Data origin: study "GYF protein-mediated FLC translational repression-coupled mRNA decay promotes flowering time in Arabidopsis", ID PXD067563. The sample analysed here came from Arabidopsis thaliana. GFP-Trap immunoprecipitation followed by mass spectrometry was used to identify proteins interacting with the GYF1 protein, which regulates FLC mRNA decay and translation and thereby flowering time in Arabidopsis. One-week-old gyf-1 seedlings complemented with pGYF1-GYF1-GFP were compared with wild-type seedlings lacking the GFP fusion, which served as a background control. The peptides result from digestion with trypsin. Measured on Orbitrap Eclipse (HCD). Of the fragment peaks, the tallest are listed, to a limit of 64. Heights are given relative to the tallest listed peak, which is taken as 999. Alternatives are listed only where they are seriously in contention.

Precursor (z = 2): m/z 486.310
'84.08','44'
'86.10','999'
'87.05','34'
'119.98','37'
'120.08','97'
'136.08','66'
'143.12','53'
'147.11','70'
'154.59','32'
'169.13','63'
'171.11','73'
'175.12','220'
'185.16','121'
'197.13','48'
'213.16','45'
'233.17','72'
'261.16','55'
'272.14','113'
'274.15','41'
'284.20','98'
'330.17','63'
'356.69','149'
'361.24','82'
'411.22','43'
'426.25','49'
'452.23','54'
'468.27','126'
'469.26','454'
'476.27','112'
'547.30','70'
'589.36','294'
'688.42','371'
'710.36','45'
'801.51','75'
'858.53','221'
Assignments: y_1 +K 147.11 | y_3 +TI 361.24 | y_4 +D 476.27 | y_5 +I 589.36 | y_6 +V 688.42 | y_7 +I 801.51 | y_8 +G 858.53 | b_2 +LG 171.11 | b_3 +I 284.20 | a_2 143.12 | int IV-CO 185.16 | int IV 213.16 | int IDT 330.17 | immonium K-NH3 84.08 | immonium L/I 86.10
Leading candidate: LGIVIDTIK
Estimated confidence: 99%
Monoisotopic mass: 970.6063 Da | Intensity explained: 59% | Backbone bonds with an ion: 7 of 8 | Neutral mass: 970.605 Da